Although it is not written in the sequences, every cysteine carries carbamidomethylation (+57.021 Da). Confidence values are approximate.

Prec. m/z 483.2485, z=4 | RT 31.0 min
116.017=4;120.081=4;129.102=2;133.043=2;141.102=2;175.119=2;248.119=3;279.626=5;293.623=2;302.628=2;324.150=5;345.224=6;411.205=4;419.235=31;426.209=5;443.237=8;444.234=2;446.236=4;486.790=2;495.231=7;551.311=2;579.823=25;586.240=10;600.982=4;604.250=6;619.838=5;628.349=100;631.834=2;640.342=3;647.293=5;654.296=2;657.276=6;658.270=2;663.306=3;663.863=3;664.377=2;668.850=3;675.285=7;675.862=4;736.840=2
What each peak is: 175.12 y1, 345.22 y3, 486.79 y8++, 551.31 y9++, 579.82 y10++, 628.35 y11++, 419.24 y11+++, 663.86 y12++, 600.98 y16+++, 604.25 b5, 302.63 b5++, 675.29 b6, 663.31 b12++, 736.84 b13++, 619.84 y11-NH3++, 426.21 b4-H2O, 586.24 b5-H2O, 293.62 b5-H2O++, 657.28 b6-H2O, 654.30 b12-H2O++, 647.29 a6, 120.08 immonium F, 133.04 immonium C(cam)
Top hit: ESRACAPGERPNFLGIR - 99%
Chemical formula: C81H132N28O25S
Precursor mass error: +0.5 ppm
Backbone bonds with an ion: 10 of 16
Precursor neutral mass: 1928.965 Da

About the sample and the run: Sample details: run type: standard. Method used for fragmentation: HCD. Sample: chemically synthesised peptides.